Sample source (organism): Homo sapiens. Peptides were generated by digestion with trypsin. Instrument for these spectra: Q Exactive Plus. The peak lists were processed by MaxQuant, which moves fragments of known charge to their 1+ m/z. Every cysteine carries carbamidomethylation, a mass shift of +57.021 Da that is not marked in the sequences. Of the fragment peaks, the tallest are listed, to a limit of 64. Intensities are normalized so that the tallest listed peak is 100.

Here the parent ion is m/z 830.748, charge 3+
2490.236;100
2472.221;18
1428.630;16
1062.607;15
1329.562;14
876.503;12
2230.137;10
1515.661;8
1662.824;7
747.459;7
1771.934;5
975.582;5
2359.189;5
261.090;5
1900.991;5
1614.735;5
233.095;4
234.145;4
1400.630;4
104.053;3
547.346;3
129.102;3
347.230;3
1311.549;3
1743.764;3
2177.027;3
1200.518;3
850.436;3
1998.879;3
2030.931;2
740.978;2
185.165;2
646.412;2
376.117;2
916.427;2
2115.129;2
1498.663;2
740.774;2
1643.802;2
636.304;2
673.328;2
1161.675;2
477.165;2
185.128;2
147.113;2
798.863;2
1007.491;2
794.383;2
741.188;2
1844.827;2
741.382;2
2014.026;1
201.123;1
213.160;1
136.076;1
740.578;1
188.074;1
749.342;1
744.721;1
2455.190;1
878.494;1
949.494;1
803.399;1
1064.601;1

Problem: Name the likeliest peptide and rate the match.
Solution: MEDTLEHTDKEVSVETVSILSK (confidence 0.99)

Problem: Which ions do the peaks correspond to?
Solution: Imm-M 104.05, y1-H2O 129.10, y1 147.11, TV internal 201.12, a2 233.10, y2 234.15, b2 261.09, y3 347.23, b3 376.12, b4 477.17, y5 547.35, y6 646.41, y7 747.46, b14-H2O^2 798.86, y8 876.50, y9 975.58, y10 1062.61, y11 1161.68, b10 1200.52, b11-H2O 1311.55, b11 1329.56, a12 1400.63, b12 1428.63, b13 1515.66, b14 1614.74, b15 1743.76, y16 1771.93, b16 1844.83, y17 1900.99, b18 2030.93, y19 2115.13, y20 2230.14, y21 2359.19, precursor 2490.24